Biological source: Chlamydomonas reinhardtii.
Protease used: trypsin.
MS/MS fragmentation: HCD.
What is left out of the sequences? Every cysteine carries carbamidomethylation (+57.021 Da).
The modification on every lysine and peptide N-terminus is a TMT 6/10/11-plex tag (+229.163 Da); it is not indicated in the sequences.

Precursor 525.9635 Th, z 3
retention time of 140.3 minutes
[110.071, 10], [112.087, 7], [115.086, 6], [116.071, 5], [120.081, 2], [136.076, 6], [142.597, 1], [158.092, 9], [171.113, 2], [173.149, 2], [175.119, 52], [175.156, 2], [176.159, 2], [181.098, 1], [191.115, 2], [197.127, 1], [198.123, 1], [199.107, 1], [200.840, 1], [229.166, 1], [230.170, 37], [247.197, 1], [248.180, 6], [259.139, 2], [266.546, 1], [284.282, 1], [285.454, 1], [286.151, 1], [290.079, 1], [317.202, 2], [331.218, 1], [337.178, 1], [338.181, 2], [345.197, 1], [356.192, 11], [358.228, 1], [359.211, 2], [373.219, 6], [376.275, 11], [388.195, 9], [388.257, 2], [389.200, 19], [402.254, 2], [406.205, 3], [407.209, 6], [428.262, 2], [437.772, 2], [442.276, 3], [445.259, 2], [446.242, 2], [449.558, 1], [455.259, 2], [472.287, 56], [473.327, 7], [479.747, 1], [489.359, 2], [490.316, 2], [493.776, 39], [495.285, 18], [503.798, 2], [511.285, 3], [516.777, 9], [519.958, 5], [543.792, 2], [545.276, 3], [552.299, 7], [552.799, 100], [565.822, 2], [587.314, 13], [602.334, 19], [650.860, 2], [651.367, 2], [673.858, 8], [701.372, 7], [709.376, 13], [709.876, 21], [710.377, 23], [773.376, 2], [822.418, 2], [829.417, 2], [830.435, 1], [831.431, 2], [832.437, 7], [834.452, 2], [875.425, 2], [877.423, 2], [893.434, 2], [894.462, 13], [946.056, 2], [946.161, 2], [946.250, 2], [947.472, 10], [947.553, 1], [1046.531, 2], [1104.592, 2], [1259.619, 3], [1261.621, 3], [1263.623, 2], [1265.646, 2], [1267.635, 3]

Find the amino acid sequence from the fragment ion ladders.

Neutral precursor mass: 1574.869 Da, from m/z 525.9635 at charge 3+.

y series, C-terminal end first, starting from the mass of water plus a proton (19.018):
y1 175.119: +156.101 = R
y3 373.219: +198.100 = maybe P + T; order not shown
y4 472.287: +99.068 = V
y5 587.314: +115.027 = D
y? 773.376: +186.062 = maybe W, or A + D, or E + G; order not shown
What remains between the final y ion and the whole peptide (MH+)? 802.50 = unidentified residues

b ladder from the N-terminus, baseline proton = 1.007:
b1 317.202: +316.195 = S with the terminal +229.16
b2 446.242: +129.040 = E
b? 1104.592: +658.350 = unidentified residues

Joining the ladders at b 446.242 and y 773.376: 357.27 = K(+229.16)

From these steps alone: SEK{186.062}DV{198.100}R.

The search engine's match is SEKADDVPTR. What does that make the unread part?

186.062 Da is AD, whose residues add up to 186.064.
198.100 Da is PT, whose residues add up to 198.100.
The whole peptide comes to 1574.867 Da, against 1574.869 measured.

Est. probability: 0.99
Peak annotations: y1 (175.119); y3 (373.219); y4 (472.287); y5 (587.314); y7 (773.376); y8^2 (565.822); b1 (317.202); b2 (446.242); b3^2 (402.254); b4^2 (437.772); b5^2 (495.285); b6 (1104.592); b6^2 (552.799); b7^2 (602.334); b8^2 (650.860); y1-17 (158.092); y2-17 (259.139); y3-17 (356.192); y4-17 (455.259); b6-18^2 (543.792); p-18^3 (519.958); internal PT-28 (171.113); internal PT-18 (181.098); internal VP (197.127); internal PT (199.107); Imm-R-17 (112.087); whole tag (230.170); b8^2 isotope (651.367)